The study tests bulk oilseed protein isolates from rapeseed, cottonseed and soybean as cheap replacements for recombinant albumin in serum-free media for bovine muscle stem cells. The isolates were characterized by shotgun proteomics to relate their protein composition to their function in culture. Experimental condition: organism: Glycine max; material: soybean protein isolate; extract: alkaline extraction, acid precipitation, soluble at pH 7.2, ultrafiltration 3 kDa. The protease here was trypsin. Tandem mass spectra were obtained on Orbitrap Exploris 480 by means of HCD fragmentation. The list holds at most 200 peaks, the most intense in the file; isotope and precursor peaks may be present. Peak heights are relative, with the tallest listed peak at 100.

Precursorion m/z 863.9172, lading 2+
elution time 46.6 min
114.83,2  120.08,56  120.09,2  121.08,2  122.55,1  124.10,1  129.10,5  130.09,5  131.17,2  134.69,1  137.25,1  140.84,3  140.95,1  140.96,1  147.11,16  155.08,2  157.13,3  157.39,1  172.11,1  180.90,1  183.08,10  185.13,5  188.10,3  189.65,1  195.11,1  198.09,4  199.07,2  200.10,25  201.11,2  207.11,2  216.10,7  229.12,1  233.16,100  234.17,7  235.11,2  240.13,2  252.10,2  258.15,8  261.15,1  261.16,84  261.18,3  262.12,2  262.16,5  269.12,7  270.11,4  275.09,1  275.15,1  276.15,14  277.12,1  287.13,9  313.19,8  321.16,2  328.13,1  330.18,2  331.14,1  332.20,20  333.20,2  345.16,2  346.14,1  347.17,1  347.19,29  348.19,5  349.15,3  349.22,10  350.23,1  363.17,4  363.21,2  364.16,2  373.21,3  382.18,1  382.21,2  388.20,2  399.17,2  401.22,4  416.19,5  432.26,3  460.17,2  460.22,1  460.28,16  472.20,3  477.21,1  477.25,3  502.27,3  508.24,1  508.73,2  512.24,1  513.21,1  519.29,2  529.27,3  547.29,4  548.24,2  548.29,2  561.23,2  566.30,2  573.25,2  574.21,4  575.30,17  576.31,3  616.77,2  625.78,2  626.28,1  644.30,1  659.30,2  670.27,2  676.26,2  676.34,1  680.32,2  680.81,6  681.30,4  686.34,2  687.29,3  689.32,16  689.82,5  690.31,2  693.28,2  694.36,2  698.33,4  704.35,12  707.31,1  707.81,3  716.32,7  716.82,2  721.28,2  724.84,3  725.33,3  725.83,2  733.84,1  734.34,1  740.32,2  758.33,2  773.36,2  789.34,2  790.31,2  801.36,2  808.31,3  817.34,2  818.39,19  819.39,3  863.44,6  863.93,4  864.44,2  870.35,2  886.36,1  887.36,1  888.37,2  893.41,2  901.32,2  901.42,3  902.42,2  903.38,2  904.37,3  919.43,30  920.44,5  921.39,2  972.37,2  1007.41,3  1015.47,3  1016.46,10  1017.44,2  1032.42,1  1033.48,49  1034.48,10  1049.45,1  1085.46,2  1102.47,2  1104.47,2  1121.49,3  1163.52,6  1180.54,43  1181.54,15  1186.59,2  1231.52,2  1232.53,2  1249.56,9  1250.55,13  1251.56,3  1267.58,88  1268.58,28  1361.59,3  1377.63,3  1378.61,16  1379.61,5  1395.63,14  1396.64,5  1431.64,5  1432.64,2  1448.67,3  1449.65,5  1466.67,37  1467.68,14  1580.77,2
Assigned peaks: none
Best hit: unassigned
Precursor neutral mass: 1725.820 Da